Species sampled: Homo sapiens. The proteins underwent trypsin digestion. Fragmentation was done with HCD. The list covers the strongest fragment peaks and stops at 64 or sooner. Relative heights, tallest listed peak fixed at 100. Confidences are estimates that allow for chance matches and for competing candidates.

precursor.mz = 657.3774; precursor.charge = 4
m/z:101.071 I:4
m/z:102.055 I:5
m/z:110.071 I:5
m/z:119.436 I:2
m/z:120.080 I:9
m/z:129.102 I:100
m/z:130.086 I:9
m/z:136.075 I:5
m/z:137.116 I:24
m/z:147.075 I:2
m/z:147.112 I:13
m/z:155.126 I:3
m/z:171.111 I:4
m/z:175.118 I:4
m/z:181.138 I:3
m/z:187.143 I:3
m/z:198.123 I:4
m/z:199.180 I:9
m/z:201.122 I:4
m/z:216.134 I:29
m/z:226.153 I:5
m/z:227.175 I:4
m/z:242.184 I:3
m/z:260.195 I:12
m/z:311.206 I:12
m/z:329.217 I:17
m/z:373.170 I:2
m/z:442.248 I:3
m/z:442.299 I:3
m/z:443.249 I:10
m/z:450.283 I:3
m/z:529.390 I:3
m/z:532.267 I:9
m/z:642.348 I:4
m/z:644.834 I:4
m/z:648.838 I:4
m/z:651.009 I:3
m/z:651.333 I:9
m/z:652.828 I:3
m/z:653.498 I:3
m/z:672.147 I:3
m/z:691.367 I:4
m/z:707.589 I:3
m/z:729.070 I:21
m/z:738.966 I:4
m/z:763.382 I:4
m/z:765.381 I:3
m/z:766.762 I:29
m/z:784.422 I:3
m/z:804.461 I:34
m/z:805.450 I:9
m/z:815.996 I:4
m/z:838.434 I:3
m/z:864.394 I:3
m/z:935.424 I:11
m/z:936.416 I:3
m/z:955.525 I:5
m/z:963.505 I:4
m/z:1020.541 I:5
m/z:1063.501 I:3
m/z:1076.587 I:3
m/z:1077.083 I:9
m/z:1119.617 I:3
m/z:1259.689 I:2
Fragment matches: 147.11 [y_1 +K]; 260.20 [y_2 +L]; 763.38 [y_7]; 935.42 [y_9 +GD]; 1063.50 [y_10 +K]; 532.27 [y_10^2]; 644.83 [y_12^2 +PK]; 642.35 [y_18^3]; 691.37 [y_19^3 +F]; 729.07 [y_20^3 +L]; 766.76 [y_21^3 +I]; 804.46 [y_22^3 +L]; 216.13 [b_2 +SK]; 329.22 [b_3 +L]; 442.30 [b_4 +I]; 1119.62 [b_21^2]; 129.10 [y_1-18]; 130.09 [y_1-17]; 242.18 [y_2-18]; 198.12 [b_2-18]; 311.21 [b_3-18]; 199.18 [LI-28 internal]; 226.15 [KP internal]; 227.18 [LI internal]; 102.06 [imm. E]; 120.08 [imm. F]
Peptide call: SKLILFPRKPSAPKKGDSSAEELK
Match probability: 0.99
Other possibilities: none in contention
Mods: none; Calculated monoisotopic mass: 2625.4854 Da; Precursor mass error: -1.9 ppm; Intensity explained: 67%